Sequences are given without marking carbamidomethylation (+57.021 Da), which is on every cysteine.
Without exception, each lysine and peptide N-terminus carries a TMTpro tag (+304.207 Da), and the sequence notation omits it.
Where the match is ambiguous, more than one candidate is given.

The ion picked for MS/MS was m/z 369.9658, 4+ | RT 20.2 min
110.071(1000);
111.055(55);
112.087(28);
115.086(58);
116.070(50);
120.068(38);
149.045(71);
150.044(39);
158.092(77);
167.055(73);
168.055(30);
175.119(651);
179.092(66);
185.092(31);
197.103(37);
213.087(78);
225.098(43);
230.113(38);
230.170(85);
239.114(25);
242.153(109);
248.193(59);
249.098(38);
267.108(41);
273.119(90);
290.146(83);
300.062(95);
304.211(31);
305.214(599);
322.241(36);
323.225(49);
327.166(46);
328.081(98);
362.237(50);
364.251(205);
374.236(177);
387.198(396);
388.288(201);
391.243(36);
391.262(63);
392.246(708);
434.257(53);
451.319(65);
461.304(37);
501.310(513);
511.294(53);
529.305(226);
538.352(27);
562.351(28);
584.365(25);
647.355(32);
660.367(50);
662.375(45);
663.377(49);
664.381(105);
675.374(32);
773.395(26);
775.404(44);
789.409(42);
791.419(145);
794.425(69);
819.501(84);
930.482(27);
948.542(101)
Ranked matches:
- SHEKPDR | 99%
Mods: only the fixed ones
Calculated mass: 1475.8342 Da
Mass error: -0.1 ppm
Bond coverage: 6 of 6
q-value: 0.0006
Source protein: Polyglutamine-binding protein 1 (Pqbp1, Q91VJ5)
Residues: 120-126
Species: Mus musculus
Peaks accounted for:
imm(H): 110.071
imm(R-NH3): 112.087
y1-NH3: 158.092
y1: 175.119
internal PD-CO: 185.092
internal PD: 213.087
internal HE-CO: 239.114
internal HE-H2O: 249.098
internal HE: 267.108
y2-NH3: 273.119
y2: 290.146
cleaved tag: 305.214
a1: 364.251
y3: 387.198
b1: 392.246
a2: 501.310
b2-H2O: 511.294
b2: 529.305
internal EK: 562.351
y4: 819.501
y5: 948.542

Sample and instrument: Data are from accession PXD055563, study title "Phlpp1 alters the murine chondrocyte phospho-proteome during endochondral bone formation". The sample analysed here came from Mus musculus. Experimental condition: material: chondrocytes; extract: total protein (unenriched); fraction: 01. Enzymatic digestion was performed using trypsin. The measurements were made on Orbitrap Fusion Lumos.